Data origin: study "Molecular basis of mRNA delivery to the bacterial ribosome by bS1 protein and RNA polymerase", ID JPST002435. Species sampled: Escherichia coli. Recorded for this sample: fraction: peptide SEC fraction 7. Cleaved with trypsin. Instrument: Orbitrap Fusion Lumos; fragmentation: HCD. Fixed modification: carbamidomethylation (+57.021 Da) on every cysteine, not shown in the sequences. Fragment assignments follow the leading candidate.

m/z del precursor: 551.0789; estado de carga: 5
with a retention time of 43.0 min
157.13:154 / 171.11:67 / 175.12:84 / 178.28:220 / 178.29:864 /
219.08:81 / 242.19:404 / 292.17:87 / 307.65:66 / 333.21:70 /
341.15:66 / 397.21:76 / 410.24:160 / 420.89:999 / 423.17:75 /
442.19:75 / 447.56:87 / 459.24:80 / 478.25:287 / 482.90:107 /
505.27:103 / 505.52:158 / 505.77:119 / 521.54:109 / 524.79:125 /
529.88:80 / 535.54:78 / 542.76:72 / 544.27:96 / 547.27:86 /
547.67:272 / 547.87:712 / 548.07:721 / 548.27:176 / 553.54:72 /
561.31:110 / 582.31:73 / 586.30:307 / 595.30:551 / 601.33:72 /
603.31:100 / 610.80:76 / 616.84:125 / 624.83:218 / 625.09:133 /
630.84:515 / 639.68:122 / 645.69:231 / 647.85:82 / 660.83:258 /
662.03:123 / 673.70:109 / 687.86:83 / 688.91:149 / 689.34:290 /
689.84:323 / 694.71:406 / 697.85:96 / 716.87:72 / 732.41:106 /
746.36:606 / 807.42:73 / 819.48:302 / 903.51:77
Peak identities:
307.65,b5^2
341.15,int PDGA
397.21,b10^3
410.24,y7^2
420.89,y12^3
423.17,int FSMG
442.19,int PDGAT
478.25,b8^2
524.79,y10^2
547.67,parent-NH3^5
547.87,parent-NH3^5 iso1
548.07,parent-NH3^5 iso2
548.27,parent-NH3^5 iso3
582.31,y11^2
586.30,b10-H2O^2
595.30,b10^2
630.84,y12^2
660.83,b11^2
687.86,y13^2
689.34,b12^2
689.84,b12^2 iso1
746.36,b13^2
819.48,y7
Proposed peptide: RRGEDIIDFSMGNPDGATPPHIVEK
P(correct): 90%
Modifications: none
Theoretical neutral mass: 2750.3446 Da
Precursor mass error: +4.9 ppm
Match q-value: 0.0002
Source protein: Glutamate-pyruvate aminotransferase AlaC (alaC, P77434)
Species: Escherichia coli